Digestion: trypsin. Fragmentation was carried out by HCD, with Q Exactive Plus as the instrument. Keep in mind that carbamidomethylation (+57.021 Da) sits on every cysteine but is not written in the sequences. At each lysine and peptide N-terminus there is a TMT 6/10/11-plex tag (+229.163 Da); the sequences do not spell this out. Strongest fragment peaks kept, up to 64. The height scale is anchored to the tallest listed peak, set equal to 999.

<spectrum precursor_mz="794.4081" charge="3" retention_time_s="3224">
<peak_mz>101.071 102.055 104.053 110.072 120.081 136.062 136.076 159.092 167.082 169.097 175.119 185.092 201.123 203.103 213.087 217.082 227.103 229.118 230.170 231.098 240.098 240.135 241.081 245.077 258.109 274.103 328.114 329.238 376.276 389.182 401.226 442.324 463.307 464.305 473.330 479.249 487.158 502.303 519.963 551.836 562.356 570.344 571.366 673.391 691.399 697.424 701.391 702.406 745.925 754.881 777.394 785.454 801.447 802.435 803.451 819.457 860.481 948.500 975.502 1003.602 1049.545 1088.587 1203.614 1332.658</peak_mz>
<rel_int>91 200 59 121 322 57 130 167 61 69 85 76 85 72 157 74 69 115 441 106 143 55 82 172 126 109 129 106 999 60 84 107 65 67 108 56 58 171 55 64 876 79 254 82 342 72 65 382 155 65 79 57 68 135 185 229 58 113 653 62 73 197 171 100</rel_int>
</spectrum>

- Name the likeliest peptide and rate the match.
  VLEMTGDIDETEQEWK
Confidence in the match: high

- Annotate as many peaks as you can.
  101.071 (imm. Q) | 102.055 (imm. E) | 104.053 (imm. M) | 159.092 (imm. W) | 201.123 (DI-CO internal) | 203.103 (ET-CO internal) | 213.087 (ET-H2O internal) | 217.082 (DE-CO internal) | 229.118 (DI internal) | 230.170 (cleaved tag) | 231.098 (ET internal) | 240.098 (EQ-H2O internal) | 245.077 (DE internal) | 258.109 (EQ internal) | 274.103 (TGD internal) | 329.238 (b1) | 376.276 (y1) | 401.226 (y4-H2O(2+)) | 442.324 (b2) | 562.356 (y2) | 571.366 (b3) | 673.391 (y3-H2O) | 691.399 (y3) | 702.406 (b4) | 801.447 (y4-H2O) | 802.435 (y4-NH3) | 803.451 (b5) | 819.457 (y4) | 860.481 (b6) | 948.500 (y5) | 975.502 (b7) | 1049.545 (y6) | 1088.587 (b8) | 1203.614 (b9) | 1332.658 (b10)

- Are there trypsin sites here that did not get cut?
  No missed sites.